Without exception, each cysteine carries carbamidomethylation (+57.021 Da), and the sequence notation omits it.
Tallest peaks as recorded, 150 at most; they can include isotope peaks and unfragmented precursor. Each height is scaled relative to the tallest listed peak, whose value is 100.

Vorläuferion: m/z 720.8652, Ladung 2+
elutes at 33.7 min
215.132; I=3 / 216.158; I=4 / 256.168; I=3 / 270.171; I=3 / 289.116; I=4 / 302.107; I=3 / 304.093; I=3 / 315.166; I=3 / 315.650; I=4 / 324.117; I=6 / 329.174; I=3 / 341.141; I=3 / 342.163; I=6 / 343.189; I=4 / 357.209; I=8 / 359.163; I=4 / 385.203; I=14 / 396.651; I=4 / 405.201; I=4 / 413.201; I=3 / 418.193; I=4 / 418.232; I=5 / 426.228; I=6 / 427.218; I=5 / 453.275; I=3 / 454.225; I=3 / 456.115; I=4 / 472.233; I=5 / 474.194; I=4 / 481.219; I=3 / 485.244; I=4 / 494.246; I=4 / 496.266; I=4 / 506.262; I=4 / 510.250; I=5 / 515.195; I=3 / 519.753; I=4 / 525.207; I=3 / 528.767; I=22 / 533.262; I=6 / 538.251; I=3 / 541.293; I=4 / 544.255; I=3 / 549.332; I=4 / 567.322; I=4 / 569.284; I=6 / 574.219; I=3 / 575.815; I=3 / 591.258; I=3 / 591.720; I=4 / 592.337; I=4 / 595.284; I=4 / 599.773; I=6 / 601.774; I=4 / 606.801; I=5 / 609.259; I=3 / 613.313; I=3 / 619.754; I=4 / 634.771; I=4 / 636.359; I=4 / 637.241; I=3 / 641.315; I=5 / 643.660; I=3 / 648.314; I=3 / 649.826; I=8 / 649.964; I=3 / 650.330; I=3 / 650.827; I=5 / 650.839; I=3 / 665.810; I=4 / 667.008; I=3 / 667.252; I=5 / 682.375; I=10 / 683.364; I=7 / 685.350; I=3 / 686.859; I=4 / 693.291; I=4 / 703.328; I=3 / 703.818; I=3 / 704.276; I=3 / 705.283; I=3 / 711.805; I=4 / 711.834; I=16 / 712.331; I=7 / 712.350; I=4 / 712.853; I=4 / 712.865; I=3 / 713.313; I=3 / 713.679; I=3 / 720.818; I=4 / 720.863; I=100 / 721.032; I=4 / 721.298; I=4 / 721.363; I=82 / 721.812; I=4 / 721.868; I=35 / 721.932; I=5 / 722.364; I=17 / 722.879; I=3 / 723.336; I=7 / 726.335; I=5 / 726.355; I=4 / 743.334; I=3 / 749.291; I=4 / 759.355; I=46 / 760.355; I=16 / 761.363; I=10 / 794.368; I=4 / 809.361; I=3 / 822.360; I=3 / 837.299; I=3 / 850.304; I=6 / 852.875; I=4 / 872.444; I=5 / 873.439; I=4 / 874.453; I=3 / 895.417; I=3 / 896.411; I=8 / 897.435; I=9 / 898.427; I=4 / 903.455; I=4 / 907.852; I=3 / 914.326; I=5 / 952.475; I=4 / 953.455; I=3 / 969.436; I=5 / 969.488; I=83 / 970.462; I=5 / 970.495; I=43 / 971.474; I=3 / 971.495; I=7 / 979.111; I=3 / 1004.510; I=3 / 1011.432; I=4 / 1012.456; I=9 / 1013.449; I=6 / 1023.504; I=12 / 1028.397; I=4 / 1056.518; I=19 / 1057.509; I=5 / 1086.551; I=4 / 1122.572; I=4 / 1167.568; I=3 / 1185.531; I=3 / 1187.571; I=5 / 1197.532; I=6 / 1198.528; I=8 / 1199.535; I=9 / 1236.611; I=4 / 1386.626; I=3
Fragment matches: 418.232 y3 +KDR, 533.262 y4 +D, 759.355 y6 +PE, 872.444 y7 +I, 969.488 y8 +P, 485.244 y8++, 1056.518 y9 +S, 528.767 y9++, 649.826 y11++ +LE, 685.350 y12++ +A, 256.168 b3 +AAL, 385.203 b4 +E, 472.233 b5 +S, 569.284 b6 +P, 682.375 b7 +I, 1023.504 b10 +PED, 952.475 y8-NH3, 519.753 y9-H2O++, 1167.568 y10-H2O, 641.315 y11-NH3++, 454.225 b5-H2O, 357.209 a4, 541.293 a6, 712.350 precursor-NH3++, 720.863 precursor++, 650.330 y11++ isotope, 650.827 y11++ 2nd isotope, 712.853 precursor-NH3++ isotope, 721.363 precursor++ isotope, 721.868 precursor++ 2nd isotope, 722.364 precursor++ 3rd isotope, 760.355 y6 isotope, 761.363 y6 2nd isotope, 970.495 y8 isotope, 971.495 y8 2nd isotope
Ranked matches:
* AALESPIPEDKDR, probability 0.99
Modified residues: none; Chemical formula: C61H101N17O23; Monoisotopic mass: 1439.7256 Da; Precursor mass error: -6.8 ppm; Cleavages seen: 9 of 12; Measured neutral mass: 1439.716 Da; Cleavage: one end was not made by the enzyme

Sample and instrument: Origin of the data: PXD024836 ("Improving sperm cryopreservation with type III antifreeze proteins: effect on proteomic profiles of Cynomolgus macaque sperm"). Sample details: organism: Macaca fascicularis; material: sperm. The sample was digested using trypsin. Spectrometer: timsTOF Pro.